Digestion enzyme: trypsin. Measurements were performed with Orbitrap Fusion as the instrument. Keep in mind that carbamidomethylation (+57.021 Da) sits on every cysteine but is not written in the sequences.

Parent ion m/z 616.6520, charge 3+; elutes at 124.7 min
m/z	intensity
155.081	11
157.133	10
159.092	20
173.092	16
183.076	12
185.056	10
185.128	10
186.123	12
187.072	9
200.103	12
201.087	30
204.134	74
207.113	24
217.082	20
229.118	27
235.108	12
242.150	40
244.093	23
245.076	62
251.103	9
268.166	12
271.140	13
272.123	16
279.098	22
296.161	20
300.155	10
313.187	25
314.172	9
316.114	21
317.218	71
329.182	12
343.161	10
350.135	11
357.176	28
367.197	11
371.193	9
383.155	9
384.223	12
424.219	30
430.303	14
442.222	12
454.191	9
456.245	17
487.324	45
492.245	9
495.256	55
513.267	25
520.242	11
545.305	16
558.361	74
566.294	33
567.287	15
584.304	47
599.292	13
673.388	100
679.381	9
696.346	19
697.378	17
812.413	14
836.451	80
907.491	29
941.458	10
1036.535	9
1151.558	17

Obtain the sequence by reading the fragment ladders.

The neutral mass is 1846.934 Da for the 3+ precursor at m/z 616.6520.

Start at 19.018 (water plus a proton) and follow the y series from the C-terminus:
y2 204.134: +185.116 = possibly G + K (order not shown)
y3 317.218: +113.084 = L/I
y4 430.303: +113.085 = L/I
y5 487.324: +57.021 = G
y6 558.361: +71.037 = A
y7 673.388: +115.027 = D
y8 836.451: +163.063 = Y
y9 907.491: +71.040 = A
y10 1036.535: +129.044 = E
y11 1151.558: +115.023 = D
End of the y ladder to MH+: 696.38 = an unassigned stretch

b ladder, read from the N-terminal end, beginning with a proton (1.007):
b2 201.087: +200.080 = possibly A + E (order not shown)
b3 314.172: +113.085 = L/I
b5 513.267: +199.095 = possibly A + Q (order not shown)
b6 584.304: +71.037 = A
b8 812.413: +228.109 = possibly D + L/I, or E + V, or M + P (order not shown)
b9 941.458: +129.045 = E

Between the cleavages of b 584.304 and y 1151.558, by the precursor mass: 113.09 = L/I

These steps get as far as <200.080>L<199.095>ALDEAYDAGLL<185.116>, leaving the gaps open. L stands for leucine or isoleucine, which have the same mass.

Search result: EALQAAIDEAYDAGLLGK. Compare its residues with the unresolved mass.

200.080: EA, 200.080 by calculation
199.095: QA, 199.096 by calculation
185.116: GK, 185.116 by calculation
Calculated mass 1846.931 Da; observed 1846.934 Da.

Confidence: 99%
Identified fragments: 673.388 -> y7; 836.451 -> y8; 558.361 -> y6; 204.134 -> y2; 317.218 -> y3; 245.076 -> int(DE); 495.256 -> b5-H2O; 584.304 -> b6; 487.324 -> y5; 242.150 -> int(LQ); 566.294 -> b6-H2O; 424.219 -> b4-H2O; 201.087 -> b2; 907.491 -> y9; 357.176 -> int(DAGL); 229.118 -> int(ID); 513.267 -> b5; 313.187 -> int(ALQ); 207.113 -> int(AY-CO); 244.093 -> int(DAG); 279.098 -> int(YD); 316.114 -> int(DEA); 296.161 -> b3-H2O; 217.082 -> int(DE-CO); 1151.558 -> y11; 173.092 -> a2; 430.303 -> y4; 812.413 -> b8; 271.140 -> int(QAA); 183.076 -> b2-H2O; 200.103 -> int(QA); 384.223 -> int(ALQA); 186.123 -> y2-H2O; 235.108 -> int(AY); 350.135 -> int(AYD); 300.155 -> int(AID); 185.128 -> int(AL); 157.133 -> int(AL-CO); 941.458 -> b9; 1036.535 -> y10; 251.103 -> int(YD-CO); 314.172 -> b3; 371.193 -> int(AAID); 679.381 -> b7-H2O; 187.072 -> int(DA)